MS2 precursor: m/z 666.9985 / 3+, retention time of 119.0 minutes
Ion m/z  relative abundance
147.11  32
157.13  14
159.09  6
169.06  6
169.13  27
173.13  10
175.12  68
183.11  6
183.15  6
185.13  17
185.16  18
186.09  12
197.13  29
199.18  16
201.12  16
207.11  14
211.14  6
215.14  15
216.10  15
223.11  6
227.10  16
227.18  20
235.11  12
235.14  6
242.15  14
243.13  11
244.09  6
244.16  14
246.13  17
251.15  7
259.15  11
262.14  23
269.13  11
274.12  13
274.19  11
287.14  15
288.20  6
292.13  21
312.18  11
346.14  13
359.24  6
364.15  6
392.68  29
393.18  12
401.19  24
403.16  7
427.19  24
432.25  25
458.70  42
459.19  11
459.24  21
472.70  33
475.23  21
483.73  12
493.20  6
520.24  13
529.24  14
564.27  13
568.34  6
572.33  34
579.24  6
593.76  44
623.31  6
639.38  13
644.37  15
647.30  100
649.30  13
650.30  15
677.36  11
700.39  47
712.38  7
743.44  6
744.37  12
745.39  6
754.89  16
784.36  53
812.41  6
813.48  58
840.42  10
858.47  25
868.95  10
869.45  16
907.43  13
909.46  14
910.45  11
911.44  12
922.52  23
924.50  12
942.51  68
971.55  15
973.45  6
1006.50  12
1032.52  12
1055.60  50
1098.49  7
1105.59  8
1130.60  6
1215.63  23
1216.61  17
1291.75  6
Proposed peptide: RMMLDHC[Carbamidomethyl]LELQLFHR, confident
PTMs: carbamidomethylation on C7
Formula: C86H139N27O22S3
Calculated mass: 1997.9750 Da
Matched intensity: 40%
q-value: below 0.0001
Organism: Mus musculus
Observed mass: 1997.974 Da
Order not shown by the fragments: R1-D5
Interpreted peaks: 175.12 y1; 312.18 y2; 392.68 b6^2; 403.16 int(C[Carbamidomethyl]LE); 459.24 y3; 472.70 b7^2; 520.24 b8-H2O^2; 529.24 b8^2; 572.33 y4; 593.76 b9^2; 647.30 b5; 650.30 b10^2; 700.39 y5; 784.36 b6; 813.48 y6; 924.50 y7-H2O; 942.51 y7; 1055.60 y8; 1215.63 y9

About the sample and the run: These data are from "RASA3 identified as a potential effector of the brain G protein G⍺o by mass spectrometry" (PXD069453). Material from Mus musculus was analysed. Recorded for this sample: material: whole brain lysate immunoprecipitate; treatment: anti-Gαo IP, GDP; dose: 100 µM nucleotide; extract: gel plug in-gel tryptic digest. Cleavage enzyme: trypsin. Instrument: Q Exactive Plus; fragmentation: HCD.